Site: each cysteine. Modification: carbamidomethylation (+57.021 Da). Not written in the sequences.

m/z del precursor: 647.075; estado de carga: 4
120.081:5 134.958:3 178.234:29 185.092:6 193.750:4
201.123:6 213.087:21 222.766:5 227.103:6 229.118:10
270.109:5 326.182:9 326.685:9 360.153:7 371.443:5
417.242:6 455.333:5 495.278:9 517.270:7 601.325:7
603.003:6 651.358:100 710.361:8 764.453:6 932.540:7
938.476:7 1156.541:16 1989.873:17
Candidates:
- LDPDFLVHFGNEPDGPALPHEIR, probability 90%
Mods: none | Calculated mass: 2584.2710 Da | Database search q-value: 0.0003 | Source protein: Methanethiol oxidase (LOC113496966, A0A7E5VV14) | Location: 437-459 | Observed mass: 2584.271 Da | Stretches of unproven order: L1-D2, P3-E12, P13-D14, P16-A17, P19-H20, E21-R23
What each peak is:
120.081:5(imm(F)) 134.958:3(?) 178.234:29(?) 185.092:6(int DP-CO) 193.750:4(?)
201.123:6(a2) 213.087:21(int DP) 222.766:5(?) 227.103:6(int EP) 229.118:10(b2)
270.109:5(int PDG) 326.182:9(y5++) 326.685:9(?) 360.153:7(int PDF) 371.443:5(?)
417.242:6(y3) 455.333:5(?) 495.278:9(y9++) 517.270:7(?) 601.325:7(y11++)
603.003:6(?) 651.358:100(y5) 710.361:8(?) 764.453:6(y6) 932.540:7(y8)
938.476:7(?) 1156.541:16(?) 1989.873:17(?)

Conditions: Species listed for the study: Spodoptera frugiperda and Trichoplusia ni. Recorded for this sample: strain: High Five; material: cells; extract: tryptic peptides, high pH reversed-phase prefractionated; method: MaxQuant Andromeda peak list, HCD FTMS. The proteins underwent trypsin digestion. Where isotope peaks gave a fragment's charge, it was converted to its singly charged m/z.